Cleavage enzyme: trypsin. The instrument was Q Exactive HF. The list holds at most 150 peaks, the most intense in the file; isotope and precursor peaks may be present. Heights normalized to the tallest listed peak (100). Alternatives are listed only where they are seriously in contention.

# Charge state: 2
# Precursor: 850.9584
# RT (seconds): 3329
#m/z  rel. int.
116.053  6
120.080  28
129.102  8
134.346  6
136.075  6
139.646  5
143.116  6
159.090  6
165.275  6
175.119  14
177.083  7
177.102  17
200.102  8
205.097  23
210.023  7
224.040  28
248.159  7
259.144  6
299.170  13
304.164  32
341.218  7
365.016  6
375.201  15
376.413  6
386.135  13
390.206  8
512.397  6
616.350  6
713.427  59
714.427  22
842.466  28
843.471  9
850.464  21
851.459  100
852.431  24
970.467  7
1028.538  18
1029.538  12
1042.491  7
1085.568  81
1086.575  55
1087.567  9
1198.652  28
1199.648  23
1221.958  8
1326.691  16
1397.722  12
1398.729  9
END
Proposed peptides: {"GFVAQLGWEPLLNTR": "confident"}
Modified residues: none; Theoretical neutral mass: 1699.9046 Da; Mass error: -1.4 ppm; Bond coverage: 10 of 14; Precursor neutral mass: 1699.902 Da; Residues whose order the peaks leave open: G1-F2, P10-L12, N13-T14
Peak labels:
m/z 175.119: y(1)
m/z 390.206: y(3)
m/z 713.427: y(6)
m/z 842.466: y(7)
m/z 1028.538: y(8)
m/z 1085.568: y(9)
m/z 1198.652: y(10)
m/z 1326.691: y(11)
m/z 205.097: b(2)
m/z 304.164: b(3)
m/z 375.201: b(4)
m/z 616.350: b(6)
m/z 970.467: b(9)-18
m/z 177.102: a(2)
m/z 200.102: internal AQ
m/z 299.170: internal VAQ
m/z 341.218: internal LLN
m/z 120.080: immonium F
m/z 159.090: immonium W
m/z 714.427: y(6) M+1
m/z 843.471: y(7) M+1
m/z 1029.538: y(8) M+1
m/z 1086.575: y(9) M+1
m/z 1199.648: y(10) M+1